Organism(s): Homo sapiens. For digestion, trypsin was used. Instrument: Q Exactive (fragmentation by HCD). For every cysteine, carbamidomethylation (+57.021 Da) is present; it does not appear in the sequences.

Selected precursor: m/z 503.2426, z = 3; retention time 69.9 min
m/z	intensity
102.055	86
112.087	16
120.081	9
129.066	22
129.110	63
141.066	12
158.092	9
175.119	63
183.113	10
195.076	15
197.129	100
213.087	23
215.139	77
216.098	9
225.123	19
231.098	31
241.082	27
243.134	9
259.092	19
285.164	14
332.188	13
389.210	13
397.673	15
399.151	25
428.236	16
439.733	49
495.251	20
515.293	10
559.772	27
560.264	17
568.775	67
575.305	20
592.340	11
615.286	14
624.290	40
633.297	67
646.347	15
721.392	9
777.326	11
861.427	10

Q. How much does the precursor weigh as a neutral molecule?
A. Neutral mass = 3 × (m/z − 1.00728) = 1506.706 Da.

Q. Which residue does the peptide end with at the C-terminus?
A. Arginine, i.e. R.

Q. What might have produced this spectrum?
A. ELEEETNAFNRR
Confidence: firm

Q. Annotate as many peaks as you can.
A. 175.12 = y1+, 332.19 = y5++, 389.21 = y6++, 439.73 = y7++, 568.78 = y9++, 633.30 = y10++, 243.13 = b2+, 158.09 = y1-NH3+, 428.24 = y3-NH3+, 575.31 = y4-NH3+, 646.35 = y5-NH3+, 861.43 = y7-NH3+, 495.25 = y8-H2O++, 559.77 = y9-H2O++, 560.26 = y9-NH3++, 624.29 = y10-H2O++, 225.12 = b2-H2O+, 102.06 = a1+, 215.14 = a2+, 213.09 = internal-ET-H2O, 216.10 = internal-TN, 231.10 = internal-ET, 241.08 = internal-EE-H2O, 259.09 = internal-EE, 112.09 = R-NH3 immonium, 120.08 = F immonium

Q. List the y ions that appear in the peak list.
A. y1, y5, y6, y7, y9 and y10.